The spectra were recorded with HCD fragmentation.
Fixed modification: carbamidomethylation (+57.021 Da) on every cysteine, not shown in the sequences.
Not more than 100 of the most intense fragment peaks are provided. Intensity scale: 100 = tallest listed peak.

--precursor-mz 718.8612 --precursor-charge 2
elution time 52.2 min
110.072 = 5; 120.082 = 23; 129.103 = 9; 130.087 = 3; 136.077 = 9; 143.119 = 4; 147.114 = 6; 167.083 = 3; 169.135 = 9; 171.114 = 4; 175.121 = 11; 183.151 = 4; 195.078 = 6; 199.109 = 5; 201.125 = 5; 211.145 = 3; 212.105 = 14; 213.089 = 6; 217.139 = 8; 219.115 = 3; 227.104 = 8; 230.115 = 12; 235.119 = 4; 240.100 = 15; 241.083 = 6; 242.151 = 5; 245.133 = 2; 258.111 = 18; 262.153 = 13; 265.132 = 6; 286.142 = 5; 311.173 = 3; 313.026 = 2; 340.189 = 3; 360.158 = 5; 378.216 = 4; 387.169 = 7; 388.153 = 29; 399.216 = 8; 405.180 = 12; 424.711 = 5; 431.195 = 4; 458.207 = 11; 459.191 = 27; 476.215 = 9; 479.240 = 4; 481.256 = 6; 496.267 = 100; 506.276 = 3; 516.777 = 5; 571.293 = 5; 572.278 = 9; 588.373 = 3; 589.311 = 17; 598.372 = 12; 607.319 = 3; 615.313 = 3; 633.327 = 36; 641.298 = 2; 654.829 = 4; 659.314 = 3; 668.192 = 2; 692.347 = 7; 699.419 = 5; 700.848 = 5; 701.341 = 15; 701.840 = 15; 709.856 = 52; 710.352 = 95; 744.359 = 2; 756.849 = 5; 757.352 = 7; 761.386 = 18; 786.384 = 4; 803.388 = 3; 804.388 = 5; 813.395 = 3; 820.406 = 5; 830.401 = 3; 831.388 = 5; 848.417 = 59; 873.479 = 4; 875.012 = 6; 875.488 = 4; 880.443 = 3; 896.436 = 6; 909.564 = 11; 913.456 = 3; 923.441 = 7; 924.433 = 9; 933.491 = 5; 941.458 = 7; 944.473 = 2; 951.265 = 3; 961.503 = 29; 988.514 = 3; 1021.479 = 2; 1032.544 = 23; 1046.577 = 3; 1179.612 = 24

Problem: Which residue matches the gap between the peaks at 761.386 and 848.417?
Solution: Subtraction gives 87.031, which matches the residue mass of serine (S) (87.032).

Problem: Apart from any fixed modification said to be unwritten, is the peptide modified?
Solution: No modification to report.

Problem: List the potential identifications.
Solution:
1. QEFALSQHPHSR - 0.99

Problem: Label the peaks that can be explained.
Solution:
imm. H	110.07
imm. F	120.08
y1	175.12
int(LS)	201.13
int(FA)	219.12
a2	230.12
int(HP)	235.12
b2-18	240.10
b2-17	241.08
b2	258.11
y2	262.15
b3-18	387.17
b3-17	388.15
y3	399.22
b3	405.18
y7(2+)	424.71
b4-18	458.21
b4-17	459.19
b4	476.22
y4-17	479.24
y8(2+)	481.26
y4	496.27
y9(2+)	516.78
b5-18	571.29
b5-17	572.28
y5-18	615.31
y5	633.33
y11(2+)	654.83
b6-17	659.31
precursor-18(2+)	709.86
precursor-17(2+)	710.35
y6-17	744.36
y6	761.39
b7-18	786.38
b7	804.39
y7-18	830.40
y7-17	831.39
y7	848.42
a8	913.46
b8-18	923.44
b8-17	924.43
b8	941.46
y8-17	944.47
y8	961.50
b9-17	1021.48
y9	1032.54
y10	1179.61

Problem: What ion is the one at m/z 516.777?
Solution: The peak at m/z 516.777 is y9(2+): the last 9 residues (ALSQHPHSR), charge 2+.

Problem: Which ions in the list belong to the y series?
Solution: y1, y2, y3, y4, y5, y6, y7, y8, y9, y10 and y11.

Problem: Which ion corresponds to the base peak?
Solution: Peak m/z 496.267 -> y4: the last 4 residues (PHSR), charge 1+.

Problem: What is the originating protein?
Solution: Protein VAC14 homolog (VAC14, Q08AM6), residues 58 to 69.